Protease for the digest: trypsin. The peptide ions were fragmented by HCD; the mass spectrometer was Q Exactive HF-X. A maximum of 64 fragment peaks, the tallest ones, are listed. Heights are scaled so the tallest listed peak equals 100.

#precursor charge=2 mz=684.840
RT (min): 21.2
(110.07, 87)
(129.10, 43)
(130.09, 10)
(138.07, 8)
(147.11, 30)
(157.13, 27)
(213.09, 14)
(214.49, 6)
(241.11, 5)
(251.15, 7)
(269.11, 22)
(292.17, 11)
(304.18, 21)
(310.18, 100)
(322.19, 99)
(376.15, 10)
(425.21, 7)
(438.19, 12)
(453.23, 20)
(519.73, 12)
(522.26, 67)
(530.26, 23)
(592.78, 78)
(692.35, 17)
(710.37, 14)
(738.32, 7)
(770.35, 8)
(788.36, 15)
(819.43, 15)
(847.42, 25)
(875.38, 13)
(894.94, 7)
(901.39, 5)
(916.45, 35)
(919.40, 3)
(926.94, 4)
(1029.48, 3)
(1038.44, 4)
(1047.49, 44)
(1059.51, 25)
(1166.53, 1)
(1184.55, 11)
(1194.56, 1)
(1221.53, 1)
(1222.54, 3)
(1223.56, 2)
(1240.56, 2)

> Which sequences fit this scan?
{"ALHMKEHPDYK": 0.99}

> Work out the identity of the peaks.
y(1) at 147.11, y(2) at 310.18, y(3) at 425.21, y(4) at 522.26, y(6) at 788.36, y(7) at 916.45, y(8) at 1047.49, y(9) at 1184.55, y(9)^2 at 592.78, b(3) at 322.19, b(4) at 453.23, b(6) at 710.37, b(7) at 847.42, b(9) at 1059.51, b(9)^2 at 530.26, y(1)-H2O at 129.10, y(1)-NH3 at 130.09, y(2)-H2O at 292.17, y(6)-H2O at 770.35, y(8)-H2O at 1029.48, y(9)-H2O at 1166.53, b(3)-H2O at 304.18, b(6)-H2O at 692.35, a(2) at 157.13, a(7) at 819.43, PD internal at 213.09, HM-CO internal at 241.11, LH internal at 251.15, HM internal at 269.11, PDY internal at 376.15, imm(H) at 110.07

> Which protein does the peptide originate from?
Transcription factor SOX-1 (Sox1, P53783), residues 109 to 119; it is shared, with other genes numbering 1.

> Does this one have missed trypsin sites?
Count: 1. Location: after K5.

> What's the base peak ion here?
m/z 310.18 is assigned as y(2), that is, the last 2 residues (YK), charge 1+.